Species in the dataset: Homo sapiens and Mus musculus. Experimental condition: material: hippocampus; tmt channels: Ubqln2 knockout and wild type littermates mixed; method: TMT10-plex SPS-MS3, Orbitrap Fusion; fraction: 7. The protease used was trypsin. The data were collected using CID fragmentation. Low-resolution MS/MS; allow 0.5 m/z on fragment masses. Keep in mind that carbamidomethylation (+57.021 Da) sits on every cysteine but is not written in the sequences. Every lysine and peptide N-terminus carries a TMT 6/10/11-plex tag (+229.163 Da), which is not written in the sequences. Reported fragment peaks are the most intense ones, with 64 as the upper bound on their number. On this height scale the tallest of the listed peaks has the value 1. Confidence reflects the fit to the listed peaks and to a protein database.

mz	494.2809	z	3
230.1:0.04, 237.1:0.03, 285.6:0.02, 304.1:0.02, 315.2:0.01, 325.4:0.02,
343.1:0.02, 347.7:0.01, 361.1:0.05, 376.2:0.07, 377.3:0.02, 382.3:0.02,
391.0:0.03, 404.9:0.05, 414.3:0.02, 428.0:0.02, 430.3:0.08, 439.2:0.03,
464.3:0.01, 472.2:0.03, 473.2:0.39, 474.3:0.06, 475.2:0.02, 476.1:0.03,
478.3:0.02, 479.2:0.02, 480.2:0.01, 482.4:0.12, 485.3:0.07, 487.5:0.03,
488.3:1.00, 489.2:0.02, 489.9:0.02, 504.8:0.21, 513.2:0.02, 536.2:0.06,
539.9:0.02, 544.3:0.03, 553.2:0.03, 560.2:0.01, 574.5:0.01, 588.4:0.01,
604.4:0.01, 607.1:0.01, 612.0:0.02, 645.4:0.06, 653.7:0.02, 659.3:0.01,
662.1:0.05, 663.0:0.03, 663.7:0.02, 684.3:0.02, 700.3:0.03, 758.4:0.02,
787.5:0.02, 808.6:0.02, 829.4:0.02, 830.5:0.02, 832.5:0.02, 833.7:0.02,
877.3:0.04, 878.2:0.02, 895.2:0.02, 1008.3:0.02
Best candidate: LCM(ox)ASSLPK [near certain, 98%]
Chemical formula: C58[13C]8H115N13[15N]2O18S2 | Precursor mass error: +0.9 ppm | Intensity explained: 56% | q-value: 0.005 | Protein: Ras-specific guanine nucleotide-releasing factor 1 (Rasgrf1, P27671) | Taxon: Mus musculus
Explained peaks: 376.2 y1, 377.3 y1 iso1, 404.9 b5²⁺, 473.2 y2, 474.3 y2 iso1, 485.3 b2-H2O, 488.3 precursor-H2O³⁺, 504.8 b7²⁺